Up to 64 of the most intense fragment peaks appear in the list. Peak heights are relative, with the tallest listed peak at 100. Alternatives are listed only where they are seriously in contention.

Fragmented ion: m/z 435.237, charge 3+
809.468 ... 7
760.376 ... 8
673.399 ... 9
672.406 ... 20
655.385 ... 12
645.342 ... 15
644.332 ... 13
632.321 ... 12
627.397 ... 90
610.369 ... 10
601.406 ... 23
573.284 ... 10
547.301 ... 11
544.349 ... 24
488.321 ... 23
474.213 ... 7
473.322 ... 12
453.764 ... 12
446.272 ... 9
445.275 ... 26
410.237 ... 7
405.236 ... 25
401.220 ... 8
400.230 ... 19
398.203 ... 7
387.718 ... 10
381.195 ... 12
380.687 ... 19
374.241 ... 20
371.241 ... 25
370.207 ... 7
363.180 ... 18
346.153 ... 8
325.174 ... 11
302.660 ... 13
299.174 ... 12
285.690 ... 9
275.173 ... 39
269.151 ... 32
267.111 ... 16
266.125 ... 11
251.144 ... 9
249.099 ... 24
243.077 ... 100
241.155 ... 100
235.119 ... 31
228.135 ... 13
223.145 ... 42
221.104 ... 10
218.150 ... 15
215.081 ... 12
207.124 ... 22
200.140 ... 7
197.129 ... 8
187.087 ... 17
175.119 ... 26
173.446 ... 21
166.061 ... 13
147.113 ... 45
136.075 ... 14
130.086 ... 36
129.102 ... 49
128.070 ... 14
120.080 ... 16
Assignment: (+26)-ELEPHQVAVGAK
Estimated probability: 85%
Modifications: an acetaldehyde adduct on the N-terminus | Theoretical neutral mass: 1302.6932 Da | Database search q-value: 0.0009 | Protein: FAD dependent oxidoreductase (fixC, D5REM2) | Protein positions: 176-187 | Organism: Fusobacterium nucleatum | Measured neutral mass: 1302.689 Da | Residues the ladder does not order: E1-L2
Labelled peaks: y1 = 147.113, y2 = 218.150, y3 = 275.173, y4 = 374.241, y5 = 445.275, y5^2 = 223.145, y6 = 544.349, y7 = 672.406, y8 = 809.468, y8^2 = 405.236, y9^2 = 453.764, b2 = 269.151, b6 = 760.376, b6^2 = 380.687, y1-H2O = 129.102, y1-NH3 = 130.086, y2-H2O = 200.140, y7-NH3 = 655.385, a1 = 128.070, a2 = 241.155, internal AVG = 228.135, internal QVA = 299.174, internal PHQ = 363.180

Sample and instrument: Source species: Fusobacterium nucleatum subsp. nucleatum ATCC 23726. Proteins alkylated, acetone precipitated and trypsin digested; peptides desalted and analysed by nano LC-MS/MS on an Orbitrap Fusion with PicoView ion source. Sample details: strain: ATCC 23726. The peptides result from digestion with trypsin. Instrument: Orbitrap Fusion (fragmentation by HCD).